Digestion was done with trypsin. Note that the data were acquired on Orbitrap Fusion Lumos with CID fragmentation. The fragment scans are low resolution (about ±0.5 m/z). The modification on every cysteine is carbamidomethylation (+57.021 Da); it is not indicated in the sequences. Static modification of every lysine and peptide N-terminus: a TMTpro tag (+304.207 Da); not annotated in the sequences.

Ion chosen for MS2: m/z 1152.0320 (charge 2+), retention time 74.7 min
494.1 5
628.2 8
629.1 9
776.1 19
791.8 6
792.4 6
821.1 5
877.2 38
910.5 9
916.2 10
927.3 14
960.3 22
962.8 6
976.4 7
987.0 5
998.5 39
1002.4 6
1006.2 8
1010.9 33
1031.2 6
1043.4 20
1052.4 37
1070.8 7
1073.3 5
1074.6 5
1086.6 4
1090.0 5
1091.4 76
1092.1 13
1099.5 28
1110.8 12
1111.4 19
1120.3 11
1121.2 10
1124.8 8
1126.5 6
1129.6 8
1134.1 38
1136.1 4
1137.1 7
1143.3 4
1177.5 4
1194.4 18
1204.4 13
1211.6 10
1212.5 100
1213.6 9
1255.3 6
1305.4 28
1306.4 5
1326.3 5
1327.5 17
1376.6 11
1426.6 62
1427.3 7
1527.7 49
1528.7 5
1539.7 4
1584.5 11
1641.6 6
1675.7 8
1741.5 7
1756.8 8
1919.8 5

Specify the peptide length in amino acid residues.
It contains 19 residues.

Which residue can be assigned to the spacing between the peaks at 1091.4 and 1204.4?
gap=113.0; residue=leucine or isoleucine (L/I); residue mass=113.1

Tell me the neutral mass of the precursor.
Neutral mass = 2 × (m/z − 1.00728) = 2302.049 Da.

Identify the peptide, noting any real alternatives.
GEASDYATLDVTGGDYTTY [99%]

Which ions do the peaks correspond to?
{"b9": 1212.5, "y10": 1091.4, "b11": 1426.6, "b12": 1527.7, "b7": 998.5, "y8": 877.2, "b8": 1099.5, "y12": 1305.4, "y7": 776.1, "b9-H2O": 1194.4, "b10": 1327.5, "b6": 927.3, "y11": 1204.4, "b13": 1584.5, "y13": 1376.6, "b9 13C": 1213.6, "b15": 1756.8, "y9": 976.4, "y16": 1741.5, "b14": 1641.6, "b16": 1919.8, "y12 13C": 1306.4, "y10-H2O": 1073.3, "b12 13C": 1528.7}

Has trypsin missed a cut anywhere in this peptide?
No missed sites.

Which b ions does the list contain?
b6, b7, b8, b9, b10, b11, b12, b13, b14, b15 and b16.

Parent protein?
Titin (TTN, Q8WZ42), residues 33380 to 33398.